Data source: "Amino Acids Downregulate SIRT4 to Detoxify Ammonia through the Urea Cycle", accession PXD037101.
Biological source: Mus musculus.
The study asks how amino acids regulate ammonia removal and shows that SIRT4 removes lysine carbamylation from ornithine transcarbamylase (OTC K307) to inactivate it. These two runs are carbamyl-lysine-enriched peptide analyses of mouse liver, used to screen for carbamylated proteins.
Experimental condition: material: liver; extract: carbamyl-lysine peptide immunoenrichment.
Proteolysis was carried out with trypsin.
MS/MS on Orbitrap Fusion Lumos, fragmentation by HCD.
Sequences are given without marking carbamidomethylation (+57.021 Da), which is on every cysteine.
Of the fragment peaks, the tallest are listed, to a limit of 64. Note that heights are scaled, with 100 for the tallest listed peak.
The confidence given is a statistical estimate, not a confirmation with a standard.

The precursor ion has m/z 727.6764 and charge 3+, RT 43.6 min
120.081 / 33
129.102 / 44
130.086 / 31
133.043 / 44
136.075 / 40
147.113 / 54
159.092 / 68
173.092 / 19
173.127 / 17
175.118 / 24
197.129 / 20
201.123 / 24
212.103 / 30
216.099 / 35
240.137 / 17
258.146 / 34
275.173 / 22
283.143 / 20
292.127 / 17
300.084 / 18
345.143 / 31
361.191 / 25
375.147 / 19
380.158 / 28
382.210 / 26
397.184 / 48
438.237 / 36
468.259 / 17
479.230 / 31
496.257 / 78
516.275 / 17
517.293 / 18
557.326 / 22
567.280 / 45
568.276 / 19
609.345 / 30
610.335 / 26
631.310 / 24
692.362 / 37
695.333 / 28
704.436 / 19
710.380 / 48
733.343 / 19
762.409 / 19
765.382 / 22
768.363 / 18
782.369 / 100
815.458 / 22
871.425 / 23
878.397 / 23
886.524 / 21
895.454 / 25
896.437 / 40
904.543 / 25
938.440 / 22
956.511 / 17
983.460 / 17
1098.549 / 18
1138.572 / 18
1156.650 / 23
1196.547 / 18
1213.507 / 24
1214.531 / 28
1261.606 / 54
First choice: NPNAVLTCVDDSLSQEYQK (0.99)
Mods: only the fixed ones; Molecular formula: C91H145N25O35S; Precursor error: +0.8 ppm; Share of listed intensity explained: 49%; Cleavages seen: 12 of 18; Protein match: Ras GTPase-activating-like protein IQGAP2 (Iqgap2, Q3UQ44); Protein positions: 239-257; Taxon: Mus musculus; Precursor neutral mass: 2180.007 Da
Interpreted peaks: 129.102 = y1-H2O, 130.086 = y1-NH3, 133.043 = Imm-C(cam), 136.075 = Imm-Y, 147.113 = y1, 212.103 = b2, 258.146 = y2-NH3, 275.173 = y2, 283.143 = internal PNA, 345.143 = internal SQE, 380.158 = b4-NH3, 382.210 = internal PNAV, 397.184 = b4, 438.237 = y3, 468.259 = a5, 479.230 = b5-NH3, 496.257 = b5, 567.280 = y4, 609.345 = b6, 692.362 = b7-H2O, 695.333 = y5, 710.380 = b7, 782.369 = y6, 895.454 = y7